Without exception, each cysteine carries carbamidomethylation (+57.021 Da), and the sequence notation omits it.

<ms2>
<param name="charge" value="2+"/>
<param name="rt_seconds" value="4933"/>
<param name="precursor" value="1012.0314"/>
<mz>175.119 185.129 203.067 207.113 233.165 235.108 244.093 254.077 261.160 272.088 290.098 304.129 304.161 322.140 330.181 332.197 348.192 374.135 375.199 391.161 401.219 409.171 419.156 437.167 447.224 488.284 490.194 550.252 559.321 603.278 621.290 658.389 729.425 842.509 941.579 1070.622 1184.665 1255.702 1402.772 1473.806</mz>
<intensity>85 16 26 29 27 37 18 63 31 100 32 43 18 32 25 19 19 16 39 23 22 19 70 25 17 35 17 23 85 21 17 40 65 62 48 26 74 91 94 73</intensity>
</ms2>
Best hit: DSSFLAFANEVLAVALAER (0.99)
Modified residues: none
Monoisotopic mass: 2022.0422 Da
Bonds covered: 17 of 18
Precursor neutral mass: 2022.048 Da
Peak labels:
175.119: y1
185.129: internal-LA
203.067: b2
207.113: internal-SF-CO
233.165: internal-FL-CO
235.108: internal-SF
244.093: internal-NE
261.160: internal-FL
272.088: b3-H2O
290.098: b3
304.129: internal-SSF-H2O
304.161: y2
322.140: internal-SSF
330.181: internal-SFL-H2O
332.197: internal-FLA
348.192: internal-SFL
375.199: y3
409.171: a4
419.156: b4-H2O
437.167: b4
488.284: y4
550.252: b5
559.321: y5
603.278: b6-H2O
621.290: b6
658.389: y6
729.425: y7
842.509: y8
941.579: y9
1070.622: y10
1184.665: y11
1255.702: y12
1402.772: y13
1473.806: y14

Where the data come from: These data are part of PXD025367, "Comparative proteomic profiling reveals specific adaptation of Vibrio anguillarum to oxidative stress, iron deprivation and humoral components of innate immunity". Derived from Vibrio anguillarum. The proteins had been digested by trypsin. The peptide ions were fragmented by HCD; the mass spectrometer was Q Exactive.